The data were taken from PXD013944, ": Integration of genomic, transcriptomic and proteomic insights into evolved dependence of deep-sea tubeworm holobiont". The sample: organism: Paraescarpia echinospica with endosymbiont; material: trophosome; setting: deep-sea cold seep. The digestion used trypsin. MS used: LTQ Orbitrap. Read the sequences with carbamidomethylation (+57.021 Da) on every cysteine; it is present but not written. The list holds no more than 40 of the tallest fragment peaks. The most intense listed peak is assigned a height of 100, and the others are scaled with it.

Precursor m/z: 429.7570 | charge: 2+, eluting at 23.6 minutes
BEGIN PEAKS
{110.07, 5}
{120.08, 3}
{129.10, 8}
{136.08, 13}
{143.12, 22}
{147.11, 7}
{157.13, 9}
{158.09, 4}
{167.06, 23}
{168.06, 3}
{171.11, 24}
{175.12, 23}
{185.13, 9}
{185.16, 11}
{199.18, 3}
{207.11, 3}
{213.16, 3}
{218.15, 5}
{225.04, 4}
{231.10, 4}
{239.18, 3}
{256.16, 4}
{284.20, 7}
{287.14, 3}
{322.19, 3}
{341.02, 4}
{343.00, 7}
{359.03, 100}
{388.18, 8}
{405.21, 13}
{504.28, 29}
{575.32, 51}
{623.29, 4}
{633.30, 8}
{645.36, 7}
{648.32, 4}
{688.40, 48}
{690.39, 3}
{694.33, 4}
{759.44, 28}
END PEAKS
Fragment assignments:
175.12 y1
405.21 y3
504.28 y4
575.32 y5
688.40 y6
759.44 y7
171.11 b2
284.20 b3
158.09 y1-17
287.14 y2-17
388.18 y3-17
143.12 a2
157.13 internal AL-28
185.13 internal AL
231.10 internal TE
256.16 internal ALA
First choice: VALAVTER
Confidence: confident
Alternative assignments: n/a
Formula: C37H67N11O12; Calculated mass: 857.4971 Da; Mass error: +2.8 ppm; Explained intensity: 55%; Bond coverage: 6 of 7; Order not fixed by the main ion series: T6-E7